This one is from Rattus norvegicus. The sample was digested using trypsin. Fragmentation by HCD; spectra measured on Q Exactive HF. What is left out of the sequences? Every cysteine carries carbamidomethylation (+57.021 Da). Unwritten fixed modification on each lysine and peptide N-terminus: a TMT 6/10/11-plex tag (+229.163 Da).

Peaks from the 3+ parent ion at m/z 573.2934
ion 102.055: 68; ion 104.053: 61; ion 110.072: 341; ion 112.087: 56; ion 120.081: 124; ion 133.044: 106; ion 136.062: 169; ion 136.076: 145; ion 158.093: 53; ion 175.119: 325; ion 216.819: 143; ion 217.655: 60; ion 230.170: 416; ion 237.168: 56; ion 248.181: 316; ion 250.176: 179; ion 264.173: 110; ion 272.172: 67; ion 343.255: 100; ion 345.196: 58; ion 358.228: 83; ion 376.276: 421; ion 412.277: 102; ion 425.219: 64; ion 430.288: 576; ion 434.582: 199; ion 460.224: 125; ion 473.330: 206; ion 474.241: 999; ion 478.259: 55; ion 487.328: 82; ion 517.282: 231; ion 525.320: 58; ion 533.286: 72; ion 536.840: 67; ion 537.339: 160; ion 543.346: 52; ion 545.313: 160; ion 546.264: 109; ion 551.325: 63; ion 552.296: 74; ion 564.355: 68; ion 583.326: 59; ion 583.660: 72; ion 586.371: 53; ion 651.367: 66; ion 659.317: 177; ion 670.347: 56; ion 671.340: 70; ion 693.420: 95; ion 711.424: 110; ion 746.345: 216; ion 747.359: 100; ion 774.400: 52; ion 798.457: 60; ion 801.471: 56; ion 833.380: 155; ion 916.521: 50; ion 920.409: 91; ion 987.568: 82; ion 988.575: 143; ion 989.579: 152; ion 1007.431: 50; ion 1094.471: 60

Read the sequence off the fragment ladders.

The precursor ion (m/z 573.2934, charge 3+) has a neutral mass of 1716.858 Da.

Reading from the C-terminal end, the y series starts at water plus a proton (19.018):
y1 175.119: +156.101 = R
y3 425.219: +250.100 = a gap consistent with S + Y
y5 659.317: +234.098 = a gap consistent with A + Y, or F + S, or H + P
y6 746.345: +87.028 = S
y7 833.380: +87.035 = S
y8 920.409: +87.029 = S
y9 1007.431: +87.022 = S
y10 1094.471: +87.040 = S
Spacing between the final y ion and MH+: 623.39 = an unassigned stretch

b series, N-terminal end first, starting from the mass of a proton (1.007):
b1 343.255: +342.248 = L/I with the terminal +229.16
b2 430.288: +87.033 = S
b? 711.424: +281.136 = an unassigned stretch
b? 798.457: +87.033 = S

b 430.288 plus y 1094.471 differs from the neutral mass plus two protons by 194.11 = a gap consistent with P + P

These singly charged ions give only part of the sequence: LS<194.11>SSSSS<234.098><250.100>R. Each L may be isoleucine.

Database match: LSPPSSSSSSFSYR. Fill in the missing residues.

Gap 194.11 -> PP (194.106)
Gap 234.098 -> SF (234.100)
Gap 250.100 -> SY (250.095)
Total: 1716.852 Da calculated, 1716.858 Da from the precursor.

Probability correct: 99%
Fragment ions: [(112.087, "imm(R-NH3)"), (120.081, "imm(F)"), (136.076, "imm(Y)"), (158.093, "y1-NH3"), (175.119, "y1"), (230.170, "whole tag"), (343.255, "b1"), (412.277, "b2-H2O"), (425.219, "y3"), (430.288, "b2"), (659.317, "y5"), (693.420, "b5-H2O"), (711.424, "b5"), (746.345, "y6"), (798.457, "b6"), (833.380, "y7"), (920.409, "y8"), (1007.431, "y9"), (1094.471, "y10")]